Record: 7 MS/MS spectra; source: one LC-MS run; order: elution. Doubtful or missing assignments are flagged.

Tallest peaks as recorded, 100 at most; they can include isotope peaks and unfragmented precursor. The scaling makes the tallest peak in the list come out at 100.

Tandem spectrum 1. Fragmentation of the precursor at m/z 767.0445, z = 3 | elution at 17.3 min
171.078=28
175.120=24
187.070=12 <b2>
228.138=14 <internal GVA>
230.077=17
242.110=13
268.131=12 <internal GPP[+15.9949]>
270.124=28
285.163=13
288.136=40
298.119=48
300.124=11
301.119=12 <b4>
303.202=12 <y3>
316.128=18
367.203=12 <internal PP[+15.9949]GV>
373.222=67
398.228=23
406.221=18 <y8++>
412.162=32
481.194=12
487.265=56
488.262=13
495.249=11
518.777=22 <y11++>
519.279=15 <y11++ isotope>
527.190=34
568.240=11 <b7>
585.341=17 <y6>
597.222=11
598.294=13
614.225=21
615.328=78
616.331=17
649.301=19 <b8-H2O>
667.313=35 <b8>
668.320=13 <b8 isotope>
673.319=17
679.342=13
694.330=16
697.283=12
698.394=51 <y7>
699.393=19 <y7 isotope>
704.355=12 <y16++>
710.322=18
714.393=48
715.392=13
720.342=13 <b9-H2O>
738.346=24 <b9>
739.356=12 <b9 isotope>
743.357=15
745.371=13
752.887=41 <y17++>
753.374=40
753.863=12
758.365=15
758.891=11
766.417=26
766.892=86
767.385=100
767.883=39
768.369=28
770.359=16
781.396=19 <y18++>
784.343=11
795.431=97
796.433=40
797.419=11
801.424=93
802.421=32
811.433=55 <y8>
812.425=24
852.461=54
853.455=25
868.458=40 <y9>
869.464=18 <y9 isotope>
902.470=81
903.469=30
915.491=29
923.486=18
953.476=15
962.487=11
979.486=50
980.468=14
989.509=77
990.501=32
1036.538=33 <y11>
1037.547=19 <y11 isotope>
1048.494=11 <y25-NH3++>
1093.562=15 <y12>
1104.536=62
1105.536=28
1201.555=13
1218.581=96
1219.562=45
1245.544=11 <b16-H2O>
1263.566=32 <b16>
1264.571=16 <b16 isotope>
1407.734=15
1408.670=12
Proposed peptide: GEGGPP[+15.9949]GVAGPP[+15.9949]GGSGPAGP[+15.9949]P[+15.9949]GPQGVK [45%]; GEGGPP[+15.9949]GVAGPP[+15.9949]GGSGP[+15.9949]AGPP[+15.9949]GPQGVK [20%]
The fragments leave the site open.

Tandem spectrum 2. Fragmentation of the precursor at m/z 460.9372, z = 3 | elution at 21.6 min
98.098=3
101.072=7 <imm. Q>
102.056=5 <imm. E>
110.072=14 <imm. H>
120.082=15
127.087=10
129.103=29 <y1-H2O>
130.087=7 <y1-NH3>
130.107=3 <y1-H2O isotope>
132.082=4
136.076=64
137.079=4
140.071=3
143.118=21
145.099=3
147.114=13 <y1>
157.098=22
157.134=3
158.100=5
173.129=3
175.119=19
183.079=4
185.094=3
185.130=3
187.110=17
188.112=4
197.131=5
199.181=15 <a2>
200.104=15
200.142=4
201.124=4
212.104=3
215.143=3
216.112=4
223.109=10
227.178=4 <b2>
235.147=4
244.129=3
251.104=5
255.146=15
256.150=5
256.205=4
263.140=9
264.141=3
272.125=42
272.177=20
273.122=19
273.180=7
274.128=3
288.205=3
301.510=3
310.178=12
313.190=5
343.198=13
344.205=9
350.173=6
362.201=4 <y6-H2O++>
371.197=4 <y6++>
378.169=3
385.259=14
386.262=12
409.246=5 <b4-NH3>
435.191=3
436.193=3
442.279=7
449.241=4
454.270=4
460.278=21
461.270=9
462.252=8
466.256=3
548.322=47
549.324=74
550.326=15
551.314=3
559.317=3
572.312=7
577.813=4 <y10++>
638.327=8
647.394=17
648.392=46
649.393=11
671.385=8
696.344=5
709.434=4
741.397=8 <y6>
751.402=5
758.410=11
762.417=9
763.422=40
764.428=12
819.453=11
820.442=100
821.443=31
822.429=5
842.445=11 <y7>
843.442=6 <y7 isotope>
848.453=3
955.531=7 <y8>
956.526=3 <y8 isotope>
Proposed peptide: ILAQITGTEH[+57.0215]LK [35%]

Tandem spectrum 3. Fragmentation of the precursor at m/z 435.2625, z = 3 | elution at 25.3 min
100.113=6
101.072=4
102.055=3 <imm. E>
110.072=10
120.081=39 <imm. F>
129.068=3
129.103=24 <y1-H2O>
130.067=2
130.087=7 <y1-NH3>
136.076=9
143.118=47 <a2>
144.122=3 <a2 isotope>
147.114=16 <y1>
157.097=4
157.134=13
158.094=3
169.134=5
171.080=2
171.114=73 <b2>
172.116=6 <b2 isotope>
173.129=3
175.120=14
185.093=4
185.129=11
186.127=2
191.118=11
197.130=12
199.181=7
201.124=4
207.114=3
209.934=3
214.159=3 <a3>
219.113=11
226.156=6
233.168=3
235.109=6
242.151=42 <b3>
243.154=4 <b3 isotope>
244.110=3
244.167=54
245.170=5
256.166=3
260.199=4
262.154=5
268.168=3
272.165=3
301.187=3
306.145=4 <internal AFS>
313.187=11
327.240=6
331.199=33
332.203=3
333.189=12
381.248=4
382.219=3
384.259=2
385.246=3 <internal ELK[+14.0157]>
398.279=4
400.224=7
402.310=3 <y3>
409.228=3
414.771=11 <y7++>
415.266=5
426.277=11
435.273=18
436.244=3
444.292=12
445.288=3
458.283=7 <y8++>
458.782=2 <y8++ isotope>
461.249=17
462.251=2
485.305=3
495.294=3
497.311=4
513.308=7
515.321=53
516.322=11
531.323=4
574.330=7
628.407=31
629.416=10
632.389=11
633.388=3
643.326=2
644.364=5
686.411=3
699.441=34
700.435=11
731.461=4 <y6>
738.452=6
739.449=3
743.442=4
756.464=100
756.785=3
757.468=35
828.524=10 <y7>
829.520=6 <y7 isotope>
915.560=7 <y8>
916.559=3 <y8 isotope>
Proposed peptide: AVAFSPVTELK[+14.0157]K [90%]
PTMs: methylation on K11
Elemental formula: C61H102N14O17
Calculated mass: 1302.7547 Da
Matched intensity: 30%
Bond coverage: 7 of 11
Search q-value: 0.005
Protein: ATP-dependent 6-phosphofructokinase, liver type (PFKL, P17858)

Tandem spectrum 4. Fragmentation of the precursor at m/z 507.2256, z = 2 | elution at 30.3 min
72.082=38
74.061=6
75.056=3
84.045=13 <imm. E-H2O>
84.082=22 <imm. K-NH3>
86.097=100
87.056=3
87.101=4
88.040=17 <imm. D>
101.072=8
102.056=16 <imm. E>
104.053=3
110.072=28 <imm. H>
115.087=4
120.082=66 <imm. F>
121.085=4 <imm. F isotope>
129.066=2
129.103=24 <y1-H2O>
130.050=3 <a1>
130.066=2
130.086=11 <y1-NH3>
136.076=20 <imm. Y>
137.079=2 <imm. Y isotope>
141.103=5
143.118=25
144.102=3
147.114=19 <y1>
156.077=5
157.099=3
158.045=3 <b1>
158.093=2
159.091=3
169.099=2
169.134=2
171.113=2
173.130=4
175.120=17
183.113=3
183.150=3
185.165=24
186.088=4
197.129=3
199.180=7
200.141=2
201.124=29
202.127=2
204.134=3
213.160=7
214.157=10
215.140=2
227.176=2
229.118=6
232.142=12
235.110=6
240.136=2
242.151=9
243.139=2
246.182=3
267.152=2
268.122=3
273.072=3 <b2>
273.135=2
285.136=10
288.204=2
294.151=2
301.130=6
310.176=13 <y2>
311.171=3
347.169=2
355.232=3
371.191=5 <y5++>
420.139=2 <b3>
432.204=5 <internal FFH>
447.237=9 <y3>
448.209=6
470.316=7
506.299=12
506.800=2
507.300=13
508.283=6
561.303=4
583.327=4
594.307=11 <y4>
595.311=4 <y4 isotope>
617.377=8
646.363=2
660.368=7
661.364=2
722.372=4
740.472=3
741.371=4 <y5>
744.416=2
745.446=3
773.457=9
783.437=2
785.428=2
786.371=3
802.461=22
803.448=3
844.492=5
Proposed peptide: [+27.9949]-EDFFHYK [70%]

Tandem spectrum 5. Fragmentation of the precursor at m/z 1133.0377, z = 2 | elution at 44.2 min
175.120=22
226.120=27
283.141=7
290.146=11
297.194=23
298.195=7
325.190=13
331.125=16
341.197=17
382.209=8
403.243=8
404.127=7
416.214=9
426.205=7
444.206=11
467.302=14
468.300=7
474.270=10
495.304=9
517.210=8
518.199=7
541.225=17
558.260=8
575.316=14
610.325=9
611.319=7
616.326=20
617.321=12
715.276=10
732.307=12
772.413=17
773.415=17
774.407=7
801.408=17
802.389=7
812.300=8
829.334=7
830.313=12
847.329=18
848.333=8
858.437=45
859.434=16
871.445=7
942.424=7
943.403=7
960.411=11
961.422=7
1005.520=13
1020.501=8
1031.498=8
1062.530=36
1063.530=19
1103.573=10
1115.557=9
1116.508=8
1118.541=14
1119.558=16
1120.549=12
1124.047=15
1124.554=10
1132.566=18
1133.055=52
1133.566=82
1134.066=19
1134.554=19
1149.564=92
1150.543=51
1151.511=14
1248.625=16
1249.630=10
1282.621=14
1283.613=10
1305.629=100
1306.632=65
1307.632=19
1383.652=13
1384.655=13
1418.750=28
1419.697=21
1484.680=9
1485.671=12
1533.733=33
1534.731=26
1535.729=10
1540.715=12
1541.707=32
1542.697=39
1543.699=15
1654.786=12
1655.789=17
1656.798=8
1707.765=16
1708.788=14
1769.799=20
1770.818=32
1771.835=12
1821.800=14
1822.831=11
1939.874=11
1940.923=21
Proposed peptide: no reliable match

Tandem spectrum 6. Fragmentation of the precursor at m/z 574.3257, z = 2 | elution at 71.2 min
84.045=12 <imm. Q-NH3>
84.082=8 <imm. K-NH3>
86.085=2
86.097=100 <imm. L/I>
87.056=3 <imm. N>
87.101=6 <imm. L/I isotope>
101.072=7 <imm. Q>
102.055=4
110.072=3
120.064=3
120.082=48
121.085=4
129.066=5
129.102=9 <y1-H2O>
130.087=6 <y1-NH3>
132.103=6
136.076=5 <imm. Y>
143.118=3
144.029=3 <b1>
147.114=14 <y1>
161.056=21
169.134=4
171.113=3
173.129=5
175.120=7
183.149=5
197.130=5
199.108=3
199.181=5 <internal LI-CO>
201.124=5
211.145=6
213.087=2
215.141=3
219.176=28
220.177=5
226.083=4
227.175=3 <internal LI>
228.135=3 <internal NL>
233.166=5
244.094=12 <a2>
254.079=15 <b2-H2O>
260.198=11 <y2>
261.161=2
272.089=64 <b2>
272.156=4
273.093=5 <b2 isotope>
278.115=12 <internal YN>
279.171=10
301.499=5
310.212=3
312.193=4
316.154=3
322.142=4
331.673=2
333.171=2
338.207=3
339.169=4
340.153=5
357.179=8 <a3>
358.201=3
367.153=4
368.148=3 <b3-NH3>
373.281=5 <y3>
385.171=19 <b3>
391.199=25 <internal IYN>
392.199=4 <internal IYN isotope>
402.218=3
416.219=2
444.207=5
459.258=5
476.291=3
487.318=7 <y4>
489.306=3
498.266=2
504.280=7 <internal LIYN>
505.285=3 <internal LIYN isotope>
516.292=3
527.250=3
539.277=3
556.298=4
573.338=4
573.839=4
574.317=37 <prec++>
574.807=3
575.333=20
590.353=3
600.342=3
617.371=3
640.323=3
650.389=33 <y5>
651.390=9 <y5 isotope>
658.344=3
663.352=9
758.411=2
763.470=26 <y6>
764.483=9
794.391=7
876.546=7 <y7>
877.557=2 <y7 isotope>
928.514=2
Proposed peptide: [+27.9949]-DQLIYNLLK [85%]
PTMs: formylation on the N-terminus
Elemental formula: C53H86N12O16
Calculated mass: 1146.6285 Da
Matched intensity: 58%
Bond coverage: 8 of 8
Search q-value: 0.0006
Protein: L-lactate dehydrogenase A chain (LDHA, P00338)

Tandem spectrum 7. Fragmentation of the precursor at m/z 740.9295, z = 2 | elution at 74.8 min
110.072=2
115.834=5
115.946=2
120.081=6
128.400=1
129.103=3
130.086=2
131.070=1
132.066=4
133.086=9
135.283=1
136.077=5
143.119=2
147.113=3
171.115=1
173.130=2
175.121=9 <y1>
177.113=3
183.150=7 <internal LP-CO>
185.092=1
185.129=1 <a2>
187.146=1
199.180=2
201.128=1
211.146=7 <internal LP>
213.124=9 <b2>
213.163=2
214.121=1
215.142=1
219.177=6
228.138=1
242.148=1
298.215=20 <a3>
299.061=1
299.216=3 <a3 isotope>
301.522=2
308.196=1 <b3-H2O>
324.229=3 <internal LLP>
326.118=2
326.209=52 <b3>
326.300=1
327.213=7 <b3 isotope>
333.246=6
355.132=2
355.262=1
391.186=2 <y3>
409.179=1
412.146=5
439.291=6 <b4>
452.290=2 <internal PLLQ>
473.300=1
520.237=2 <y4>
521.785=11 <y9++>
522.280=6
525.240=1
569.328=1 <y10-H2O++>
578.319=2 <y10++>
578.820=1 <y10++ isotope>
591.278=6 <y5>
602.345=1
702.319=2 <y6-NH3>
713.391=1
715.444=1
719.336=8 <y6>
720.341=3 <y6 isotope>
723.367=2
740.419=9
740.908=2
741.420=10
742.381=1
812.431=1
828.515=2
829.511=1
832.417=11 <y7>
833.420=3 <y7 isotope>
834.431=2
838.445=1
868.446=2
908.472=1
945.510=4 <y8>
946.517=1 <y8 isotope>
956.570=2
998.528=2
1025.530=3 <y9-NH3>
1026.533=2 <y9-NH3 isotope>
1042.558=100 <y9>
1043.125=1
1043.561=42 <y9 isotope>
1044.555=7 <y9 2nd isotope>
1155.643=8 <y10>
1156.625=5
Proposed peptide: [+27.9949]-IALLPLLQAETDR [85%]
PTMs: formylation on the N-terminus
Elemental formula: C66H113N17O21
Calculated mass: 1479.8297 Da
Matched intensity: 71%
Bond coverage: 10 of 12
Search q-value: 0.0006
Protein: NADH dehydrogenase [ubiquinone] 1 alpha subcomplex subunit 13 (NDUFA13, Q9P0J0)

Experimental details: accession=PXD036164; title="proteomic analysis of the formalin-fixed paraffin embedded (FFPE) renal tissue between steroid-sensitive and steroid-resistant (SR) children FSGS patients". Sample from Homo sapiens. Sample details: material: kidney biopsy, formalin-fixed paraffin-embedded; clinical group: focal segmental glomerulosclerosis (children). Enzymatic digestion was performed using trypsin. Spectra were recorded on Q Exactive HF using HCD fragmentation.